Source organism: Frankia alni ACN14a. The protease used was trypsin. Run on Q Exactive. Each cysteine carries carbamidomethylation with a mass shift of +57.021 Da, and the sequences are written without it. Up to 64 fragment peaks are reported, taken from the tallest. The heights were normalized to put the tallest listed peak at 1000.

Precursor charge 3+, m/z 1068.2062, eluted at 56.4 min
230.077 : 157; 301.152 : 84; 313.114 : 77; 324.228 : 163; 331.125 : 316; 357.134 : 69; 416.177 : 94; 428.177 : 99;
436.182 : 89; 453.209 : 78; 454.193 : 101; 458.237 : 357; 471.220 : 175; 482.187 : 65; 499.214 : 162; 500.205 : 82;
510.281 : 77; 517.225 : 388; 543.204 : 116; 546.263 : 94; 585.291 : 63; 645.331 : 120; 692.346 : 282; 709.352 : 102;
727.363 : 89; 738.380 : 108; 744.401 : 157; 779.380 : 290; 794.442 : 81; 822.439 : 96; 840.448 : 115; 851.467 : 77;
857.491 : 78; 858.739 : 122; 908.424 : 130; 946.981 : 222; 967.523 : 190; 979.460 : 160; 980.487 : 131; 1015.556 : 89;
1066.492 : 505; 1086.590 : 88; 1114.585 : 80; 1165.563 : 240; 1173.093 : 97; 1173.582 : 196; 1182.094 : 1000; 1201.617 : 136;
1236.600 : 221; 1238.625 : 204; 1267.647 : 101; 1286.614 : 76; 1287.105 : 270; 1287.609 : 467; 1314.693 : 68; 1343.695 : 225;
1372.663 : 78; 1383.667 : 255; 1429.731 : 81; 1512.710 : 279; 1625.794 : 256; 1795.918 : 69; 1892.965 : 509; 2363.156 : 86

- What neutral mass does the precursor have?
  Result 3201.597 Da; calc: (m/z − 1.00728) × 3.

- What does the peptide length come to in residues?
  31 residues long.

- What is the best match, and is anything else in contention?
  SVNDTPIIPTASNPGLLEFAVSAESPHPADR
Reliability: 99%

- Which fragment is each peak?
  - 1182.094: y23^2
- 1892.965: y18
- 1066.492: y10
- 517.225: b5
- 458.237: y4
- 331.125: int(NDT)
- 779.380: y7
- 692.346: y6
- 1512.710: y14
- 1625.794: y15
- 1383.667: y13
- 1165.563: y11
- 1343.695: y26^2
- 946.981: y18^2
- 1236.600: y12
- 1238.625: y24^2
- 1173.582: y23-NH3^2
- 471.220: int(PTASN)
- 324.228: int(PII)
- 499.214: b5-H2O
- 979.460: y9
- 230.077: int(ND)
- 908.424: y8
- 840.448: b8
- 709.352: b7-H2O
- 428.177: int(NDTP)
- 822.439: b8-H2O
- 416.177: b4
- 727.363: b7
- 2363.156: y23
- 301.152: b3
- 500.205: b5-NH3
- 313.114: int(NDT-H2O)

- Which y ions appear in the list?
  y4, y6, y7, y8, y9, y10, y11, y12, y13, y14, y15, y18, y23, y24 and y26.

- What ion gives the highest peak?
  m/z 1182.094 is due to y23^2, that is, the last 23 residues (PTASNPGLLEFAVSAESPHPADR), charge 2+.

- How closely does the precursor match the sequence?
  The calculated value is m/z 1068.2054, and the resulting error is +0.8 ppm.